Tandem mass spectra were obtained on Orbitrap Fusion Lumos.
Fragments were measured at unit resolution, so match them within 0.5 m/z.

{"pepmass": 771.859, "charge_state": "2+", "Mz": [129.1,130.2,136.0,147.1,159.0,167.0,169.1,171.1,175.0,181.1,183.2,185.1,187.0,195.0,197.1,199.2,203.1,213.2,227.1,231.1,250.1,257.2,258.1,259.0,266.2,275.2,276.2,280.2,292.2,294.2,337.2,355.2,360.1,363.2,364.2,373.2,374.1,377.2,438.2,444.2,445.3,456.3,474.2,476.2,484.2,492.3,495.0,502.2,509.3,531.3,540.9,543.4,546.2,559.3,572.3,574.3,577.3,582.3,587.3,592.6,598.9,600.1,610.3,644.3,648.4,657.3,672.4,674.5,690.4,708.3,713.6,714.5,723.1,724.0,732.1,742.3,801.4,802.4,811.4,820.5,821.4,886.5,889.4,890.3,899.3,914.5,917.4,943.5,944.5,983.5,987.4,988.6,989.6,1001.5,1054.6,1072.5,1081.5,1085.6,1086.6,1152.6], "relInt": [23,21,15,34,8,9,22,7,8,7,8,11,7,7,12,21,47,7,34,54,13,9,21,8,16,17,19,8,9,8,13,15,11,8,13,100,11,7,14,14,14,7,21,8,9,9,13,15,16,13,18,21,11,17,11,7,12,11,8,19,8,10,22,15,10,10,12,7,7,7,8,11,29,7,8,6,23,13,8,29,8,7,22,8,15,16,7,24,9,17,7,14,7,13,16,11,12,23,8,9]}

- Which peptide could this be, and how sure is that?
  TEEPVS[Phospho]PLTAYQK
Chance of being right: 99%
Not ruled out: none in contention

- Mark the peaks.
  {"129.1": "y1-H2O+", "136.0": "immonium Y", "147.1": "y1+", "203.1": "a2+", "213.2": "b2-H2O+", "231.1": "b2+", "257.2": "y2-H2O+", "258.1": "y2-NH3+", "275.2": "y2+", "360.1": "b3+", "438.2": "y3+", "492.3": "y4-NH3+", "509.3": "y4+", "610.3": "y5+", "820.5": "y7+", "821.4": "y7+ isotope", "889.4": "y8-H3PO4+", "890.3": "y8-H3PO4+ isotope", "987.4": "y8+", "988.6": "y9-H3PO4+", "989.6": "y9-H3PO4+ isotope", "1085.6": "y10-H3PO4+"}

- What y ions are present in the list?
  y1, y2, y3, y4, y5, y7 and y8.

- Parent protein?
  Ankyrin-3 (Ank3, G5E8K5), residues 1878 to 1890.

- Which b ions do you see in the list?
  b2 and b3.